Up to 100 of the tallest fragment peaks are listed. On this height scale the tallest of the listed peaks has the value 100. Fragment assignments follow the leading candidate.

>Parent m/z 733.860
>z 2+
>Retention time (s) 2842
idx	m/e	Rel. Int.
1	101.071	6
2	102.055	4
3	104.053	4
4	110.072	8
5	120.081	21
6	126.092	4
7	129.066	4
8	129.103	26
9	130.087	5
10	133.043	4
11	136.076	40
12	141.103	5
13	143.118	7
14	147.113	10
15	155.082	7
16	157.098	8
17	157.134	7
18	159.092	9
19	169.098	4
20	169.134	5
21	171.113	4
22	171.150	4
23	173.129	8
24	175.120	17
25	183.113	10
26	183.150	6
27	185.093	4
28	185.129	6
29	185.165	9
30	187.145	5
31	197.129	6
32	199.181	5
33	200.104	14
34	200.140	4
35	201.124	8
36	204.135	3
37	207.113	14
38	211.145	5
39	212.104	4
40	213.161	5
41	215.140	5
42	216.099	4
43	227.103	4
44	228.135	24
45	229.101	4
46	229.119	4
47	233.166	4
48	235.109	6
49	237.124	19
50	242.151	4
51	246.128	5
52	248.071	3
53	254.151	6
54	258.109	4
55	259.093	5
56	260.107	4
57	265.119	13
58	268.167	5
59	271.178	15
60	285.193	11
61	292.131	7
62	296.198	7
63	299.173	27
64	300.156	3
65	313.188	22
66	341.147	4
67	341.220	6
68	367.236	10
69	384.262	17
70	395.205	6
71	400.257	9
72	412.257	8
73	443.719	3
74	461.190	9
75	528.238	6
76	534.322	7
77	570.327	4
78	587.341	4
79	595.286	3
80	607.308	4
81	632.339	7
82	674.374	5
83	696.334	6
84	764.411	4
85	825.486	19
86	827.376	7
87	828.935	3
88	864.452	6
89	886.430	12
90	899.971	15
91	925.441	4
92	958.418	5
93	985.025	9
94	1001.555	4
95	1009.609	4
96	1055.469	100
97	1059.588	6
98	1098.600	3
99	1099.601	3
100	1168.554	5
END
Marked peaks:
- E immonium, 102.055
- M immonium, 104.053
- a2, 129.103
- Y immonium, 136.076
- b2, 157.098
- y1, 175.120
- internal GAA, 200.104
- a3, 200.140
- b3, 228.135
- internal AEG, 258.109
- a4, 271.178
- b4, 299.173
- internal GAAL, 313.188
- a5, 384.262
- y3, 395.205
- b5, 412.257
- internal PMMT, 461.190
- y9++, 528.238
- y5, 595.286
- y6, 696.334
- y7, 827.376
- y8, 958.418
- y9, 1055.469
- y10, 1168.554
Best match: VGAALPMMTAEGYR
Confidence: confident
PTMs: none
Formula: C63H103N17O19S2
Matched intensity: 44%
Cleavages seen: 10 of 13
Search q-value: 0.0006

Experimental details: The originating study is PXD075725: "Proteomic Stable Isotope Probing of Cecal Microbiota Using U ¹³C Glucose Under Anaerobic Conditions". Proteomic stable isotope probing was used to identify active members of mouse cecal microbiota that assimilate carbon from glucose. Cecal microbiota were incubated anaerobically in deoxygenated M9 medium with 100% U-13C glucose, and proteins were analysed by metaproteomics to measure 13C incorporation. Conditions of this sample: organism: mouse cecal microbiota; treatment: 100% U-13C glucose labelling; medium: deoxygenated M9 medium with 0.3 g/L sodium thioglycolate; setting: anaerobic incubation. The peptides come from proteins digested with trypsin. MS2 spectra: HCD, acquired on Orbitrap Fusion Lumos.